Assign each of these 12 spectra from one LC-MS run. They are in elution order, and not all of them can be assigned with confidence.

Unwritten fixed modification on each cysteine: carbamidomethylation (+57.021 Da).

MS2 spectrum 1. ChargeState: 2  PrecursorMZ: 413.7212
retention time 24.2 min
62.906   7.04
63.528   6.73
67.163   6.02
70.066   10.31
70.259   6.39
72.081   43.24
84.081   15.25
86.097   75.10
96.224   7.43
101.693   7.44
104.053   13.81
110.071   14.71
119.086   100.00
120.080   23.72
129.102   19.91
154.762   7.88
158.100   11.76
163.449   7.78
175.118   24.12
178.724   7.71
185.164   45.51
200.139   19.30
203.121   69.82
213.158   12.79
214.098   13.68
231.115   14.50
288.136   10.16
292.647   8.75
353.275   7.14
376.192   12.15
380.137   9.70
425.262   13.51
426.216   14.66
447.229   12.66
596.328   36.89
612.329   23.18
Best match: MVGLGGHR - 98%
Measured neutral mass: 825.428 Da
Annotation: 72.081 imm V; 86.097 imm L/I; 104.053 imm M; 110.071 imm H; 175.118 y1; 203.121 a2; 231.115 b2; 288.136 b3; 426.216 y4; 596.328 y6

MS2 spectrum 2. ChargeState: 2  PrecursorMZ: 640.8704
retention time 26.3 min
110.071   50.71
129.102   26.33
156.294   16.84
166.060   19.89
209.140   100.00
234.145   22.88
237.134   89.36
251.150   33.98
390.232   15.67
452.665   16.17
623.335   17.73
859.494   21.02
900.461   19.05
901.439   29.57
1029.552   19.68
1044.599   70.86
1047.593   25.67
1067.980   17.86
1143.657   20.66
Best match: HVGKEVGALGVSK - 90%
Measured neutral mass: 1279.726 Da
Annotation: 110.071 imm H; 129.102 y1-H2O; 209.140 a2; 234.145 y2; 237.134 b2; 390.232 y4; 859.494 y9; 1044.599 y11; 1047.593 b11; 1143.657 y12

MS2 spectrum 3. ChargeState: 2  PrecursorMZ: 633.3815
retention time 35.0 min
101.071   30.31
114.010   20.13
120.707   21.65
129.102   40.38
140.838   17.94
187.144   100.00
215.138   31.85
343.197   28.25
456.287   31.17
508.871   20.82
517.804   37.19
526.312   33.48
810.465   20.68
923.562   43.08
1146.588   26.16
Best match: TIQLIKEHGVK - 90%
Measured neutral mass: 1264.748 Da
Annotation: 101.071 imm Q; 129.102 y1-H2O; 187.144 a2; 215.138 b2; 343.197 b3; 517.804 y9-NH3 2+; 526.312 y9 2+; 923.562 y8

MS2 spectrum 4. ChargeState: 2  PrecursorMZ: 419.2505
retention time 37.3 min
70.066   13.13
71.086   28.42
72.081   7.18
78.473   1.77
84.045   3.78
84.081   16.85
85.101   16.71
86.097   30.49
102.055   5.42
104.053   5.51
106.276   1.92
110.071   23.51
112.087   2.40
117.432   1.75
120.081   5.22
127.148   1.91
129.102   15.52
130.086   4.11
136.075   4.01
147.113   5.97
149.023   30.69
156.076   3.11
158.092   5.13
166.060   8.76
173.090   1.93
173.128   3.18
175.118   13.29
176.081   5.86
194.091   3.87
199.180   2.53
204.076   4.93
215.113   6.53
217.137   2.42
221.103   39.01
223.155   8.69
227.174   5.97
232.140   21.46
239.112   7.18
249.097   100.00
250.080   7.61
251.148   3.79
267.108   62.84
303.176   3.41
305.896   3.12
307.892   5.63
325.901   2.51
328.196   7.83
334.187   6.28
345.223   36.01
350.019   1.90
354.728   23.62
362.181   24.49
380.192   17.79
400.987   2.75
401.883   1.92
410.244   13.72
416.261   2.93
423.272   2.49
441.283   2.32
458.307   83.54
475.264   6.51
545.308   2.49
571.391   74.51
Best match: EHIALVR - 65%
Measured neutral mass: 836.486 Da
Annotation: 72.081 imm V; 84.045 imm E-H2O; 86.097 imm L/I; 102.055 a1; 110.071 imm H; 112.087 imm R-NH3; 158.092 y1-NH3; 175.118 y1; 223.155 internal HI-CO; 239.112 a2; 249.097 b2-H2O; 251.148 internal HI; 267.108 b2; 354.728 y6 2+; 362.181 b3-H2O; 380.192 b3; 410.244 parent-H2O 2+; 441.283 y4-NH3; 458.307 y4; 571.391 y5

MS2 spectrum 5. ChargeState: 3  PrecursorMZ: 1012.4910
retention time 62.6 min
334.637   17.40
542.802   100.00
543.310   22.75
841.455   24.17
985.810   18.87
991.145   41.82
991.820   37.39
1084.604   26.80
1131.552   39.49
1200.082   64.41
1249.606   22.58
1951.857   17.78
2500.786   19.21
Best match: GMM[+15.9949]TTVHSYTNDQQILDLPHKDYRR - 30%; else GM[+15.9949]MTTVHSYTNDQQILDLPHKDYRR - 30%
Measured neutral mass: 3034.451 Da
Annotation under the best match: 542.802 y8 2+; 841.455 y13 2+; 991.145 parent-CH4SO 3+; 1084.604 y8; 1131.552 y18 2+; 1200.082 y19 2+; 1249.606 y20 2+; 1951.857 b17

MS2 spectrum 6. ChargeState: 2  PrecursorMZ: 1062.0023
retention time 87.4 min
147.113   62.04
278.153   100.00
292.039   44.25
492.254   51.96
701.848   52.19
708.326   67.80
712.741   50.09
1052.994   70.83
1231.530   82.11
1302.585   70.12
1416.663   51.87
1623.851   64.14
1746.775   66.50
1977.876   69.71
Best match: GTSAEDSDQRLAALSEDVMK - 90%
Measured neutral mass: 2121.990 Da
Annotation: 147.113 y1; 278.153 y2; 492.254 y4; 708.326 y6; 1052.994 parent-H2O 2+; 1302.585 b13; 1746.775 b17

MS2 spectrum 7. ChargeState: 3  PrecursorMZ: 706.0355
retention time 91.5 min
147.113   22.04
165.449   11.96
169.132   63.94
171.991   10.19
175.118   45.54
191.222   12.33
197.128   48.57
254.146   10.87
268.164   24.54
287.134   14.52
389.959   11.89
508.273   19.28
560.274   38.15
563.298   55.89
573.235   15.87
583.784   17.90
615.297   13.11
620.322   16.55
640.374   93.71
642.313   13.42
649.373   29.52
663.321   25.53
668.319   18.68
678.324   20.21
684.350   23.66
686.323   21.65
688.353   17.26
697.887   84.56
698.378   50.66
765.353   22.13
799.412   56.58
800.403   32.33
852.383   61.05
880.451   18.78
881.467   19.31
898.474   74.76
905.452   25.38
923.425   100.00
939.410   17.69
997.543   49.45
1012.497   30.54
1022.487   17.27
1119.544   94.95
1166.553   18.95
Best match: NGYHTILVVPVASSDGMVTR - 99%
Measured neutral mass: 2115.085 Da
Annotation: 169.132 internal VP-CO; 175.118 y1; 197.128 internal VP; 268.164 internal PVA; 560.274 y11 2+; 563.298 y5; 573.235 b5; 668.319 b6-H2O; 678.324 y6; 686.323 b6; 765.353 y7; 799.412 b7; 852.383 y8; 898.474 b8; 923.425 y9; 997.543 b9; 1022.487 y10; 1119.544 y11

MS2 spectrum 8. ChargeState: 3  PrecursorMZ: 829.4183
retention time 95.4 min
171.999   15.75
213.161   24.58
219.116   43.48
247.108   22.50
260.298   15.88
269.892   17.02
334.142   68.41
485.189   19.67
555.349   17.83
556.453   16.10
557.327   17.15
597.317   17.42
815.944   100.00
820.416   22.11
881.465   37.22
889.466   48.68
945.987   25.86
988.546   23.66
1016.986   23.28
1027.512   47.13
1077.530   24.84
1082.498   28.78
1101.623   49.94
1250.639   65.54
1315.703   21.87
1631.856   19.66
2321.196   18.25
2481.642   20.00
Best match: SVM[+15.9949]VYEMPALVGPHQGELVTNAK - 90%
Measured neutral mass: 2485.233 Da
Annotation: 213.161 internal LV; 219.116 internal VM[+15.9949]-CO; 247.108 internal VM[+15.9949]; 334.142 b3; 597.317 y11 2+; 815.944 y16 2+; 881.465 y17 2+; 945.987 y18 2+; 1027.512 b19 2+; 1250.639 y12

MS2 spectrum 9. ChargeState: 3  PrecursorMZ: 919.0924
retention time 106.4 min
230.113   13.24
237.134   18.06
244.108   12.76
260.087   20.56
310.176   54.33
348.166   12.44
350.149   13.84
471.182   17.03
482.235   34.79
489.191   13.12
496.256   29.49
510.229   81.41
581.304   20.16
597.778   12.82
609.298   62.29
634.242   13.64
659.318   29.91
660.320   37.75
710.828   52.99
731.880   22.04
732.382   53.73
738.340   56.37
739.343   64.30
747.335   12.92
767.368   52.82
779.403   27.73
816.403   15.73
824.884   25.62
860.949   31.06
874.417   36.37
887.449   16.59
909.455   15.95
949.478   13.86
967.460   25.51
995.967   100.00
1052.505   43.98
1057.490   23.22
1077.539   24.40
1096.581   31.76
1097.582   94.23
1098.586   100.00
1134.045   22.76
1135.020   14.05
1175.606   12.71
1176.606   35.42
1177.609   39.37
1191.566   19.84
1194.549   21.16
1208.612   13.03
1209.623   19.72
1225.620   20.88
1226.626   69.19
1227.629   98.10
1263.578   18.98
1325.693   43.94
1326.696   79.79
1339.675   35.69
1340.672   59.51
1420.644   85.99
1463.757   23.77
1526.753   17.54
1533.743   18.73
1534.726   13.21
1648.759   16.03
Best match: TGAGSDYLGWVDLPEHYDKEEFAR - 99%
Measured neutral mass: 2754.255 Da
Annotation: 230.113 b3; 260.087 internal GSD; 471.182 b6-H2O; 489.191 b6; 597.778 y9 2+; 634.242 b7-H2O; 710.828 y11 2+; 747.335 b8-H2O; 767.368 y12 2+; 779.403 y6; 824.884 y13 2+; 874.417 y14 2+; 967.460 y15 2+; 995.967 y16 2+; 1052.505 y17 2+; 1057.490 y8; 1134.045 y18 2+; 1191.566 y19 2+; 1194.549 y9; 1263.578 y21 2+; 1420.644 y11; 1533.743 y12; 1648.759 y13

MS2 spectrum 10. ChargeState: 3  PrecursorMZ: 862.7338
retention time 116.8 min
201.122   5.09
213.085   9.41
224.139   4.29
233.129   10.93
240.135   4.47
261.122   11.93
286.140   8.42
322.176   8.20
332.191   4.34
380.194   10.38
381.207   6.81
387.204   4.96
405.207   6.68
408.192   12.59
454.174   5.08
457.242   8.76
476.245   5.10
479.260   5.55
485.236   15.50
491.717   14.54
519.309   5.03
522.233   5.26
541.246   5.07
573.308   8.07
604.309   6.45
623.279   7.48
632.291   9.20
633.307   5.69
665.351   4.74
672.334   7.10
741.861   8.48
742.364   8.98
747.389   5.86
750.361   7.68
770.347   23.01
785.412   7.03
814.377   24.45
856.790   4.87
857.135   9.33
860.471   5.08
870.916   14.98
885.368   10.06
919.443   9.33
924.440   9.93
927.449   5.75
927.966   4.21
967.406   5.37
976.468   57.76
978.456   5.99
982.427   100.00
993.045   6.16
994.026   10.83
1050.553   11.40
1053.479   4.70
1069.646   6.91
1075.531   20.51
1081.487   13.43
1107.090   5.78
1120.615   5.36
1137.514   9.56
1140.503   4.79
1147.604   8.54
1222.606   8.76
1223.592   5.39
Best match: EGVLCLLSDSTNSEVPDFTMSER - 90%
Measured neutral mass: 2585.180 Da
Annotation: 286.140 b3; 381.207 b4-H2O; 387.204 internal LCL; 491.717 y8 2+; 522.233 y4; 541.246 y9 2+; 623.279 y5; 672.334 b6; 770.347 y6; 785.412 b7; 885.368 y7; 982.427 y8; 1081.487 y9

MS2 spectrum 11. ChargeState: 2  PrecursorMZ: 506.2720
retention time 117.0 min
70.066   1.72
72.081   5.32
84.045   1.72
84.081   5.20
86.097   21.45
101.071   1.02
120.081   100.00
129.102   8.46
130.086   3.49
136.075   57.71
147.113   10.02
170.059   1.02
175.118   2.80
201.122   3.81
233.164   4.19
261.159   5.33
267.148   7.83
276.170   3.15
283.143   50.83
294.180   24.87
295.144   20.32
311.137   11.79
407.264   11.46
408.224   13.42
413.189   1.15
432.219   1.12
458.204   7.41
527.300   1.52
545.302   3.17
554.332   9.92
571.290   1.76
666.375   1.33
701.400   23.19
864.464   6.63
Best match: FYFFLFK - 99%
Measured neutral mass: 1010.529 Da
Annotation: 84.081 imm K-NH3; 86.097 imm L/I; 120.081 imm F; 129.102 y1-H2O; 130.086 y1-NH3; 136.075 imm Y; 147.113 y1; 233.164 internal FL-CO; 261.159 internal FL; 267.148 internal FF-CO; 276.170 y2-H2O; 283.143 a2; 294.180 y2; 295.144 internal FF; 311.137 b2; 407.264 y3; 408.224 internal FFL; 458.204 b3; 554.332 y4; 571.290 internal YFFL; 701.400 y5; 864.464 y6

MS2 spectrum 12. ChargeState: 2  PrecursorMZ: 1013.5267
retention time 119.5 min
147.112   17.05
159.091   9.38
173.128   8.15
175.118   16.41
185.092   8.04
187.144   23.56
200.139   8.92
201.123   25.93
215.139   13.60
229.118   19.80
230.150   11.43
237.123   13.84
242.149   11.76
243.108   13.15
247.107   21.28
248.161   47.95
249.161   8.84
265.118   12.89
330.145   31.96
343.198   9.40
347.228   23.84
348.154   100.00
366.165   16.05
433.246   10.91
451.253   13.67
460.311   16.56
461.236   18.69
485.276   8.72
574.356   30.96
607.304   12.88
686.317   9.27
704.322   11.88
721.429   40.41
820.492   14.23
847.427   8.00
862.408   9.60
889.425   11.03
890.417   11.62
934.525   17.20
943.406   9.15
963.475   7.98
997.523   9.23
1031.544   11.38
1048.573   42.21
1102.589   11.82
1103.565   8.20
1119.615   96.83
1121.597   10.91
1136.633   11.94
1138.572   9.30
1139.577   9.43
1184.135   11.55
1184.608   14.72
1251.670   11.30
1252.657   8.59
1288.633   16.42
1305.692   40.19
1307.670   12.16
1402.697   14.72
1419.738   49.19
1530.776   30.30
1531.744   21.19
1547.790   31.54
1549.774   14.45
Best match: YTTIQNWANNVFNLVTK - 99%
Measured neutral mass: 2025.039 Da
Annotation: 147.112 y1; 159.091 imm W; 173.128 internal VT-CO; 187.144 internal TI-CO; 201.123 internal VT; 215.139 internal TI; 230.150 y2-H2O; 237.123 a2; 242.149 internal IQ; 243.108 internal QN; 247.107 b2-H2O; 248.161 y2; 265.118 b2; 343.198 internal TIQ; 347.228 y3; 348.154 b3-H2O; 366.165 b3; 460.311 y4; 461.236 b4-H2O; 574.356 y5; 607.304 b5; 704.322 b6-NH3; 721.429 y6; 820.492 y7; 889.425 b7-H2O; 934.525 y8; 1031.544 y9-NH3; 1048.573 y9; 1102.589 y10-NH3; 1119.615 y10; 1305.692 y11; 1402.697 y12-NH3; 1419.738 y12; 1530.776 y13-NH3; 1547.790 y13

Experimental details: The biological material was derived from Bacillus atrophaeus ATCC 9372. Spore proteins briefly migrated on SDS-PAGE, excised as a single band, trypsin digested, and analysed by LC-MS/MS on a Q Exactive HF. Experimental condition: strain: ATCC 9372; material: spores; extract: SDS-PAGE single band, trypsin digest. Proteins were proteolysed with trypsin. The instrument in this experiment was Q Exactive HF.